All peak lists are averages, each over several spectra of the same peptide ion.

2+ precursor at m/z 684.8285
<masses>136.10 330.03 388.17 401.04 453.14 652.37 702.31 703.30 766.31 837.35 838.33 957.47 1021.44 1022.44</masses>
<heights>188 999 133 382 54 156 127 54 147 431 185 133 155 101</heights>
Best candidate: EAM(ox)ALANSIASM(ox)K (prob. 0.90)
Calculated monoisotopic mass: 1367.6425 Da
Bonds covered: 4 of 12
Order not shown by the fragments: E1-M3, A4-L5, S8-K13
Peak labels: 330.03: b3-H2O+ | 401.04: b4-H2O+ | 652.37: y6+ | 766.31: y7+ | 837.35: y8+ | 838.33: y8+ isotope | 1021.44: y10+ | 1022.44: y10+ isotope

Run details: Taxonomy: Zea mays. The technique used to fragment the peptides was HCD. The fragment scans are low resolution (about ±0.5 m/z).